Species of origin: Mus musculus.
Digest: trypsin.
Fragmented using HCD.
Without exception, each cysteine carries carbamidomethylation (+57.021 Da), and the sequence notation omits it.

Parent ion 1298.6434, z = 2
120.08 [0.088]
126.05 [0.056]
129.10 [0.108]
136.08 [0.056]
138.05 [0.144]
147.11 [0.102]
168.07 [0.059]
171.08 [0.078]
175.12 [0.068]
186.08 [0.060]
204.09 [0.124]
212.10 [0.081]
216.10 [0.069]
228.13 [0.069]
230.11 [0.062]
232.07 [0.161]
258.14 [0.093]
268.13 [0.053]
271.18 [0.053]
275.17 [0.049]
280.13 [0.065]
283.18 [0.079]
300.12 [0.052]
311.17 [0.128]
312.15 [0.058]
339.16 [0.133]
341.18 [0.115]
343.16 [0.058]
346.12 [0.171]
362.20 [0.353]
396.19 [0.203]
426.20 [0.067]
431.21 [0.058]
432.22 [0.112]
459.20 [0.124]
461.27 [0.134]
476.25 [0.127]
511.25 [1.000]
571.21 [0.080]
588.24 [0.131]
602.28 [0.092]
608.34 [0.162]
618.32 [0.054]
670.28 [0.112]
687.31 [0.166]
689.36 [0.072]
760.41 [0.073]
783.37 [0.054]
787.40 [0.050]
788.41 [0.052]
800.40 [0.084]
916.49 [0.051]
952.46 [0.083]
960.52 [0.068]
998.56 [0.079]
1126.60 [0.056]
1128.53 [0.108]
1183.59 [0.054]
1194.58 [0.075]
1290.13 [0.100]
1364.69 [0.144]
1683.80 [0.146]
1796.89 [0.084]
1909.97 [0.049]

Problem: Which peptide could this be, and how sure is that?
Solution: ACNLEVILGFDGSRDQNVFVSQK - 0.99

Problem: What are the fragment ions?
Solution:
120.08 → immonium F
129.10 → y1-H2O
147.11 → y1
232.07 → b2
258.14 → y2-NH3
275.17 → y2
346.12 → b3
362.20 → y3
431.21 → a4
459.20 → b4
461.27 → y4
571.21 → b5-NH3
588.24 → b5
608.34 → y5
670.28 → b6-NH3
687.31 → b6
783.37 → b7-NH3
800.40 → b7
1290.13 → precursor-NH3(2+)
1364.69 → y12
1683.80 → y15
1796.89 → y16
1909.97 → y17

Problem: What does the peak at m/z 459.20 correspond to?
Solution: The ion at m/z 459.20 is b4, corresponding to the first 4 residues (ACNL), charge 1+.

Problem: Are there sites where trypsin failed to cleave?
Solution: Yes, 1: after R14.